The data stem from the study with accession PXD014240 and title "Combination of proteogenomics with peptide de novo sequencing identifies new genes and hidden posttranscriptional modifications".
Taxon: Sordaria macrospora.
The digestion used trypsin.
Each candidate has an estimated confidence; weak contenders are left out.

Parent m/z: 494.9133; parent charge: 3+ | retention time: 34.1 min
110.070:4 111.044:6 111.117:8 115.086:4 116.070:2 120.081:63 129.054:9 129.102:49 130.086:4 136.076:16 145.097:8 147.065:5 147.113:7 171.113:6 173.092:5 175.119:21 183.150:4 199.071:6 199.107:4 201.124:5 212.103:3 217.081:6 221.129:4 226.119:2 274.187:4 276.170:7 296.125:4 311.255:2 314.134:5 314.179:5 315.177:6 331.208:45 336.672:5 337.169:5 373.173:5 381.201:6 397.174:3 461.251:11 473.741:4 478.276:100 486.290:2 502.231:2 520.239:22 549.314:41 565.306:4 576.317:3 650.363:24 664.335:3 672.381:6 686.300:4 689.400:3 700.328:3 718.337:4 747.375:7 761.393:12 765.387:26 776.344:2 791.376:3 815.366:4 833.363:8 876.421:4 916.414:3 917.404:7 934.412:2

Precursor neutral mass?
A neutral mass of 1481.718 Da follows from (m/z − 1.00728) × 3.

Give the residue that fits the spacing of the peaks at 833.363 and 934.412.
Observed difference: 101.049. Matching residue: threonine (T). Residue mass: 101.048.

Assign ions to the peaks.
175.119 y1, 274.187 y2, 331.208 y3, 478.276 y4, 549.314 y5, 650.363 y6, 765.387 y7, 276.170 b2, 520.239 b4, 718.337 b6, 833.363 b7, 934.412 b8, 314.179 y3-NH3, 461.251 y4-NH3, 747.375 y7-H2O, 502.231 b4-H2O, 700.328 b6-H2O, 145.097 internal TA-CO, 171.113 internal PT-CO, 173.092 internal TA, 199.071 internal TD-H2O, 199.107 internal PT, 217.081 internal TD, 296.125 internal DPT-H2O, 314.134 internal DPT, 373.173 internal KED, 120.081 imm(F)

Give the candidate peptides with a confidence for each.
  FKEDPTDTAFGVR (confidence 98%)

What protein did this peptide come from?
Reverse transcriptase domain-containing protein (SMACR_06591, A0A8S8ZYK5), residues 472 to 484.

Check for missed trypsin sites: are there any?
Cleavage was missed after K2, for a total of 1.